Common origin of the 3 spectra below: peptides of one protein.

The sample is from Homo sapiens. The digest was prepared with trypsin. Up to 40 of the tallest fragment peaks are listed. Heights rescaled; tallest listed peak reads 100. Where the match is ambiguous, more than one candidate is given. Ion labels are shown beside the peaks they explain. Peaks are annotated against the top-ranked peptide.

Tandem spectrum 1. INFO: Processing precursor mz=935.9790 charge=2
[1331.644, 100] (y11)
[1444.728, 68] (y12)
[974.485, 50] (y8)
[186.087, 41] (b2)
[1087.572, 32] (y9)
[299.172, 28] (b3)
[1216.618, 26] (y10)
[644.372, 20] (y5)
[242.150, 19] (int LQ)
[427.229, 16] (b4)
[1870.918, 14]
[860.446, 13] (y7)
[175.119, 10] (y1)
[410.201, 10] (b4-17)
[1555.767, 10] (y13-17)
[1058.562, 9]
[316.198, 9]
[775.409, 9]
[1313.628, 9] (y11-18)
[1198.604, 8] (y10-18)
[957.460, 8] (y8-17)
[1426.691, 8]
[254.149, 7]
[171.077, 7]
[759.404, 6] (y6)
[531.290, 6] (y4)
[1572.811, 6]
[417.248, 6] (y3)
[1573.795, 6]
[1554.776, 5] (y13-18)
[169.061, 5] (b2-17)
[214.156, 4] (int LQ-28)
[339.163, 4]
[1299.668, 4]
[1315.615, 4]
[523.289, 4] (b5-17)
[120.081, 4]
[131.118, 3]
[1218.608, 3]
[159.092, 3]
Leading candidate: ANLQIDQ[Deamidated]INTDLNLER
Match confidence: 99%

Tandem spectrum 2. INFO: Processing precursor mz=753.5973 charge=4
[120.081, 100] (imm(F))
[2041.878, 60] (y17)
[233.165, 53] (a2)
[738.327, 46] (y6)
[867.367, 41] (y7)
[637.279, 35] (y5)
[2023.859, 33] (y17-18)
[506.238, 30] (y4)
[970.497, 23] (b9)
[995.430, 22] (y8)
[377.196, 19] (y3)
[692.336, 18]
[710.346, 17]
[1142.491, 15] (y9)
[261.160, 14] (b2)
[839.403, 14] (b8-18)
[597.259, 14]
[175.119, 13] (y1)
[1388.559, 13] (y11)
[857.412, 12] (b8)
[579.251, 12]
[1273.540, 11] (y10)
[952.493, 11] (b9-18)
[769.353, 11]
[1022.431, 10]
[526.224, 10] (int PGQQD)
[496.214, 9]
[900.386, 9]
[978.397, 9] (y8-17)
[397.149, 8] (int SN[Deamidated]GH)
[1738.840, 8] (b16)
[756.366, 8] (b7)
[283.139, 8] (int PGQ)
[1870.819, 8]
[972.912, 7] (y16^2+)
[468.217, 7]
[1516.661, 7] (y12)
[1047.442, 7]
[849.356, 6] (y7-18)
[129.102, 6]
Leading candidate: FLSN[Deamidated]GHVTIPGQQDKDMFQETMEAMR
Match confidence: 90%

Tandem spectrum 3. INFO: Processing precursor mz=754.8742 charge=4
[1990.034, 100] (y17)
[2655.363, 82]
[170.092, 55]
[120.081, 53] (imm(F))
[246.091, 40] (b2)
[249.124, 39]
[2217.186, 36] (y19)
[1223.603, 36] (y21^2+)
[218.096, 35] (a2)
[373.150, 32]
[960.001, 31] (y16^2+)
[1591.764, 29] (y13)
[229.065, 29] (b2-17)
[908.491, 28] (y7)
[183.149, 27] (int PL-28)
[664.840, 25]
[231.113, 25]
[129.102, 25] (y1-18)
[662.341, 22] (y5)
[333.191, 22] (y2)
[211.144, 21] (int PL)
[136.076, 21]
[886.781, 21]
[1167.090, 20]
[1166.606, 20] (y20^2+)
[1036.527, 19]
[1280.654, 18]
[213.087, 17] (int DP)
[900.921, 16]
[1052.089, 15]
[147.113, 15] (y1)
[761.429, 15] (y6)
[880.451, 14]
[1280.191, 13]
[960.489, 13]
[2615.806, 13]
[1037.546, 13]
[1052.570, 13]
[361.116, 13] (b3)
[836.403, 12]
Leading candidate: NMDPLNDNIATLLHQ[Deamidated]SSDKFVSELWK
Match confidence: 85%
Runners-up: something else (15%)

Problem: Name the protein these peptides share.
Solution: Myosin-9 (MYH9, P35579).